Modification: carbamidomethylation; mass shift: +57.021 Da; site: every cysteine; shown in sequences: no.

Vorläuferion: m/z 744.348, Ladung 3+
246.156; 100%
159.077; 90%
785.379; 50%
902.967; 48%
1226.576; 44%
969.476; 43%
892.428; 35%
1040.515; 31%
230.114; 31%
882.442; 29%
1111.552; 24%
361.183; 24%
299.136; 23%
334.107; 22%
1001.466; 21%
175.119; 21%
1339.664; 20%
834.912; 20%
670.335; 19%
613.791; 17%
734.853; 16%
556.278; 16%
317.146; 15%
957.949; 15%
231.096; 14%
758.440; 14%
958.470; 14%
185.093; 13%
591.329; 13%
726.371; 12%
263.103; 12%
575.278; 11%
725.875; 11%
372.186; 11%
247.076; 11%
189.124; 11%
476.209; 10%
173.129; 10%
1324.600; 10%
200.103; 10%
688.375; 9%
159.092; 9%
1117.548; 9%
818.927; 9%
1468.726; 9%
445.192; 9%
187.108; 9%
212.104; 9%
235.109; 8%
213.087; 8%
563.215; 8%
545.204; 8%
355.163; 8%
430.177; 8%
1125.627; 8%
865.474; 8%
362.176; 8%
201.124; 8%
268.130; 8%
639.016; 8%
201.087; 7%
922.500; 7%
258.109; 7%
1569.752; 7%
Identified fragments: y1 +R 175.119; y2 +A 246.156; y3 +D 361.183; y4 +D 476.209; y5 +V 575.278; y8 +HGL 882.442; y9 +S 969.476; y10 +A 1040.515; y11 +A 1111.552; y11++ 556.278; y12 +D 1226.576; y12++ 613.791; y13 +I 1339.664; y13++ 670.335; y14++ +E 734.853; y15 +T 1569.752; y15++ 785.379; y16++ +V 834.912; y17++ +D 892.428; y18++ +M 957.949; y19++ +S 1001.466; b2 +TG 159.077; b3 +A 230.114; b4 +S 317.146; b6 +MD 563.215; b3-H2O 212.104; b4-H2O 299.136; b5-H2O 430.177; b6-H2O 545.204; internal-VT-CO 173.129; internal-VT 201.124; internal-TE-H2O 213.087; internal-TE 231.096; internal-MD 247.076; internal-DAA 258.109; internal-SMD 334.107; internal-DVTE 445.192
Proposed peptide: TGASMDVTEIDAASHGLVDDAR, probability 99%
Modified residues: none
Molecular formula: C90H147N27O37S
Theoretical neutral mass: 2230.0172 Da
Explained intensity: 74%
Bonds covered: 18 of 21
Species: Frankia alni
Precursor neutral mass: 2230.022 Da

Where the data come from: The sample analysed here came from Frankia alni ACN14a. Sample details: strain: ACN14a. Proteins were cut into peptides with trypsin. Instrument = Q Exactive.